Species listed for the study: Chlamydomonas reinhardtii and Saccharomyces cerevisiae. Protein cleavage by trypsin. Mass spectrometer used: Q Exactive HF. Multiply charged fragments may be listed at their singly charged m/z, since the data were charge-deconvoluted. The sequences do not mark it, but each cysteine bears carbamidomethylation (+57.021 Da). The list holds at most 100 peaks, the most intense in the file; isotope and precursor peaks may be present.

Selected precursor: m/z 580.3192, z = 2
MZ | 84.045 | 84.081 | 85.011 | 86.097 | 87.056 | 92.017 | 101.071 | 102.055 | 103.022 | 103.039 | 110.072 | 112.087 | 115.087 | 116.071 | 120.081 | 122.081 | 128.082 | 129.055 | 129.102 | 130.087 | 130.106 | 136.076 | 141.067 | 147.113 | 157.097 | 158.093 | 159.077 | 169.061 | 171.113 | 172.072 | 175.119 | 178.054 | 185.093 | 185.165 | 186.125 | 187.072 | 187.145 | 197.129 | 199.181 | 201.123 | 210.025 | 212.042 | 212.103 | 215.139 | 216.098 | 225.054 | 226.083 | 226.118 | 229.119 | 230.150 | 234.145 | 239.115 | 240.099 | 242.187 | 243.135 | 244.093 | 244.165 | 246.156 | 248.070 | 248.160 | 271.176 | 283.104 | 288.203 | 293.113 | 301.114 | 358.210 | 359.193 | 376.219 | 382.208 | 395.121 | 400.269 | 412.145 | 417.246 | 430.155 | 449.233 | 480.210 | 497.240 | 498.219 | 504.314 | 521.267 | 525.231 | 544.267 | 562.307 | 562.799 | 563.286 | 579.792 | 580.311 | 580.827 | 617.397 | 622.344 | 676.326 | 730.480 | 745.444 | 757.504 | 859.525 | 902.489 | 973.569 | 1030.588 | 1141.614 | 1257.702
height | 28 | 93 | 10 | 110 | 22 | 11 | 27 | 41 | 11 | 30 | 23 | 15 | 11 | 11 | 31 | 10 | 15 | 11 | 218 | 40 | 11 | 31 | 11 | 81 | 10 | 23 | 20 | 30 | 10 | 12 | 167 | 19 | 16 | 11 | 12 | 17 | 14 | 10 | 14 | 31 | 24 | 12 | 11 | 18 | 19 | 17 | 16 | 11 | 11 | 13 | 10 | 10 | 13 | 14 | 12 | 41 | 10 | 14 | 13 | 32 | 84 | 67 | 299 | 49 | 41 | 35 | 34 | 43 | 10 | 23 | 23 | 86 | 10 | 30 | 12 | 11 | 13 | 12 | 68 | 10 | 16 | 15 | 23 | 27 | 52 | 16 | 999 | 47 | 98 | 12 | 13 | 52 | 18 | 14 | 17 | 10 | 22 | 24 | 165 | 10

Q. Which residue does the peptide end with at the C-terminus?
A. Residue: lysine (K).

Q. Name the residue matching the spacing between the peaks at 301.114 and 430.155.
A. A residue mass of 129.043, that of glutamate (E), matches the observed gap of 129.041.

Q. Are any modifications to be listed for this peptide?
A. No modifications to list.

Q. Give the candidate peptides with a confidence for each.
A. EGNEILKQTK - 99%

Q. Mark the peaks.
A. 129.102 [y1-H2O], 86.097 [imm. L/I], 617.397 [y5], 84.081 [imm. K-NH3], 412.145 [b4-H2O], 147.113 [y1], 504.314 [y4], 283.104 [b3-H2O], 730.480 [y6], 376.219 [y3], 301.114 [b3], 102.055 [a1], 130.087 [y1-NH3], 358.210 [y3-H2O], 359.193 [y3-NH3], 248.160 [y2], 169.061 [b2-H2O], 430.155 [b4], 84.045 [imm. E-H2O], 101.071 [imm. Q], 1030.588 [y9], 973.569 [y8], 87.056 [imm. N], 159.077 [a2], 187.072 [b2], 859.525 [y7], 525.231 [b5-H2O], 230.150 [y2-H2O], 130.106 [y1-H2O+i]

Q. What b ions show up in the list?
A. b2, b3 and b4.

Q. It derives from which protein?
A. Inosine-5'-monophosphate dehydrogenase 4 (IMD4, P50094, Saccharomyces cerevisiae), residues 200 to 209.

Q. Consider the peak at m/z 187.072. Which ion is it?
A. What appears at m/z 187.072 is b2, namely the first 2 residues (EG), charge 1+.

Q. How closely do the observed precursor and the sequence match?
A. The m/z should be 580.3195 in theory, so the error is -0.5 ppm.